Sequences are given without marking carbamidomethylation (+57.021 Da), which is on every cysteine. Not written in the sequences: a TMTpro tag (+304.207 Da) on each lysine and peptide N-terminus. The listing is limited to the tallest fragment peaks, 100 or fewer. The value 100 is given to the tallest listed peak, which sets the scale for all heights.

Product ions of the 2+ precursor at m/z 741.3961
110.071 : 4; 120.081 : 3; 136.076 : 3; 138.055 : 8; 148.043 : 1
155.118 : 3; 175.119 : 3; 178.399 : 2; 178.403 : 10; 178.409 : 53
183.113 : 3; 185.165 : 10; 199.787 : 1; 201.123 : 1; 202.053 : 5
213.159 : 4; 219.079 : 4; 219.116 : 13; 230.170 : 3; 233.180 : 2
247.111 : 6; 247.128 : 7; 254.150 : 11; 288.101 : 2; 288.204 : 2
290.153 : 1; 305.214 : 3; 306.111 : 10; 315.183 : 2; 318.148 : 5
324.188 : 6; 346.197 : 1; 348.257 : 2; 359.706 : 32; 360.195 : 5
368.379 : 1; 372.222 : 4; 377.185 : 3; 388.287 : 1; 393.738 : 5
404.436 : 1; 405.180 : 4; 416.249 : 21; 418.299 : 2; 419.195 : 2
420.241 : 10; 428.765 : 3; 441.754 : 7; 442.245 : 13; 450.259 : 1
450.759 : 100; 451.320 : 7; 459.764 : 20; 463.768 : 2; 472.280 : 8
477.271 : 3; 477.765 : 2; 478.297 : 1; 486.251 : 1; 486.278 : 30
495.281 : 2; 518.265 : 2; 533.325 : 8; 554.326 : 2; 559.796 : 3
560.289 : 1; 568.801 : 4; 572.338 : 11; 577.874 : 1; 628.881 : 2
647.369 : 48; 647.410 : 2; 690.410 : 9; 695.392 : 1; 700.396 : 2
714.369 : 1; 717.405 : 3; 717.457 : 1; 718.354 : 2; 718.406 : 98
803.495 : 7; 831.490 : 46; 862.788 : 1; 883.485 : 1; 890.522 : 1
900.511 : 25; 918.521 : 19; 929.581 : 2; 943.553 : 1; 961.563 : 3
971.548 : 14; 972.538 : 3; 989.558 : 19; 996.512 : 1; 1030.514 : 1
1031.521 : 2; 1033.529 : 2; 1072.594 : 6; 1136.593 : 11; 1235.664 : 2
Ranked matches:
1. DLNALSAM(+15.99)VLD, probability 99%
Elemental formula: C57[13C]7H109N13[15N]2O22S | Share of listed intensity explained: 44% | Bond coverage: 9 of 10 | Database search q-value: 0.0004 | Species: Homo sapiens | Measured neutral mass: 1480.778 Da
Fragment annotation: 247.128 y(2) | 346.197 y(3) | 420.241 b(1) | 533.325 b(2) | 647.369 b(3) | 718.406 b(4) | 831.490 b(5) | 918.521 b(6) | 989.558 b(7) | 1136.593 b(8) | 1235.664 b(9) | 700.396 b(4)-H2O | 900.511 b(6)-H2O | 971.548 b(7)-H2O | 972.538 b(7)-NH3 | 1072.594 b(8)-CH4SO | 690.410 a(4) | 803.495 a(5) | 890.522 a(6) | 961.563 a(7) | 288.101 internal SAM(+15.99)-H2O | 306.111 internal SAM(+15.99) | 318.148 internal AM(+15.99)V | 360.195 internal M(+15.99)VL | 405.180 internal SAM(+15.99)V | 419.195 internal LSAM(+15.99) | 305.214 intact tag

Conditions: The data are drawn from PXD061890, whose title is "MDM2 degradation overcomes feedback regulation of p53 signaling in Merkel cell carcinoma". The sample was prepared from Homo sapiens. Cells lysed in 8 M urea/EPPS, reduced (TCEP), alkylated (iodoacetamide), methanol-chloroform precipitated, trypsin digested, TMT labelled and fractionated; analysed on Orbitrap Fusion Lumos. Digestion of the proteins employed trypsin. The fragmentation method was HCD, and the measurements were made on Orbitrap Fusion Lumos.